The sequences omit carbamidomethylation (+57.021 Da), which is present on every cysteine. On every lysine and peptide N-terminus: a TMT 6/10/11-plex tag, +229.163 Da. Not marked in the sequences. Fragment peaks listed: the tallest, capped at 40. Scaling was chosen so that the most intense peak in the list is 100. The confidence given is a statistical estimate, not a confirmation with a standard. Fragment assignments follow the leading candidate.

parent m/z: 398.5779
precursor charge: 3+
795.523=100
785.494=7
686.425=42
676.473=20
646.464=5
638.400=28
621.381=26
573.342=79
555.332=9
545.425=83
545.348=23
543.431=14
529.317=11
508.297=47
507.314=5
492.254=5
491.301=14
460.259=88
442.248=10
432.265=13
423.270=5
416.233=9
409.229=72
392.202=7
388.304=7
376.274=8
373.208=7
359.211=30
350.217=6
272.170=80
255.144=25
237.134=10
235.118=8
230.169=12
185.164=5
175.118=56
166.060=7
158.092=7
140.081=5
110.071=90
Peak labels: 175.118 [y1], 272.170 [y2], 409.229 [y3], 508.297 [y4], 621.381 [y5], 359.211 [b1], 460.259 [b2], 573.342 [b3], 686.425 [b4], 785.494 [b5], 158.092 [y1-NH3], 255.144 [y2-NH3], 392.202 [y3-NH3], 442.248 [b2-H2O], 555.332 [b3-H2O], 432.265 [a2], 545.348 [a3], 235.118 [internal-HP], 237.134 [internal-VH], 350.217 [internal-LVH], 110.071 [imm H], 230.169 [whole tag]
First choice: ETILVHPR [almost certain, 99%]
Calculated mass: 1192.7131 Da
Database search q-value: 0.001
Protein: JmjC domain-containing protein (NEMVEDRAFT_v1g242274, A7S1Y1)
Protein's organism: Nematostella vectensis
Order not shown by the fragments: none

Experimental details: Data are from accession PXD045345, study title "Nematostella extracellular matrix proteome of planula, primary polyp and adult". The sample was prepared from Nematostella vectensis. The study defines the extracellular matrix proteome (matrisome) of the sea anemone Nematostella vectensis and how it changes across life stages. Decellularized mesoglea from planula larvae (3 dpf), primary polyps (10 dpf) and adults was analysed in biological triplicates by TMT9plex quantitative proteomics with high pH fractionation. Conditions of this sample: material: decellularized mesoglea (extracellular matrix). Digestion enzyme: trypsin. The instrument was Q Exactive.